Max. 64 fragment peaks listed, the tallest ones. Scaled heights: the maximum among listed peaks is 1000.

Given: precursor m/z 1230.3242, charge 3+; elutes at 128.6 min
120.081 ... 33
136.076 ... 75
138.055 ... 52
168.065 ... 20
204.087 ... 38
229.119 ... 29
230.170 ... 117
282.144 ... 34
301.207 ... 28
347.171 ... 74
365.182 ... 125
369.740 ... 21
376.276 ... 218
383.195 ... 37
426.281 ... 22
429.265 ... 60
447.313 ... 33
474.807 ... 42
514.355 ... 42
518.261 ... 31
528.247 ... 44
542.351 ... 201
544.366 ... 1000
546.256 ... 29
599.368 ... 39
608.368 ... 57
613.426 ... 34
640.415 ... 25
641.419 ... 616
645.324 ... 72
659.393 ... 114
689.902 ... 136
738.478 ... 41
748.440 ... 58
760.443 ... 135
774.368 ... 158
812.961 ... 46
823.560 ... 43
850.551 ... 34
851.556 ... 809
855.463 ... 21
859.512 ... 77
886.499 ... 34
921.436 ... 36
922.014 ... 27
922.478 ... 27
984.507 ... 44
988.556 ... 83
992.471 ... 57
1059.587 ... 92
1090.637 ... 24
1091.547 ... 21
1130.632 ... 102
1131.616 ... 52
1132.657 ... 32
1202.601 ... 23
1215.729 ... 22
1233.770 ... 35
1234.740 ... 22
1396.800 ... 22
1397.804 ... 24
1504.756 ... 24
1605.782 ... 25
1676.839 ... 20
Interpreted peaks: y3 = 544.37 | b6 = 851.56 | b4 = 641.42 | y1 = 376.28 | b3 = 542.35 | y5 = 760.44 | whole tag = 230.17 | y4 = 659.39 | y9 = 1130.63 | y8 = 1059.59 | y7 = 988.56 | y6 = 859.51 | imm(Y) = 136.08 | int(PPSTYV) = 645.32 | b2 = 429.27 | a6 = 823.56 | a3 = 514.36 | b5 = 738.48 | int(PPST) = 383.20 | a4 = 613.43 | int(PPS) = 282.14 | y2 = 447.31 | imm(F) = 120.08 | int(VE) = 229.12 | int(PPSTY) = 546.26 | b1 = 301.21 | y13 = 1605.78 | b11 isotope = 1397.80 | y12 = 1504.76 | b11 = 1396.80 | b10-H2O = 1215.73 | y14 = 1676.84
Best candidate: [+229.1629]-AQLVPLPPSTYVEFAVAATDC[+57.0215]VAAEVTDPAK[+229.1629]
Probability: 99%
Also possible: none
Modified residues: a TMT 6/10/11-plex tag on the N-terminus, carbamidomethylation on C21 and a TMT 6/10/11-plex tag on K31
Molecular formula: C161[13C]8H268N36[15N]2O51S
Theoretical neutral mass: 3687.9475 Da
Precursor mass error: +0.9 ppm
Matched intensity: 74%
Cleavages seen: 19 of 30
Species: Felis catus

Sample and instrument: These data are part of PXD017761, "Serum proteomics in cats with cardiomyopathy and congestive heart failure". The sample originates from Felis catus. Recorded for this sample: material: serum. Proteolysis: trypsin. Spectra from Q Exactive.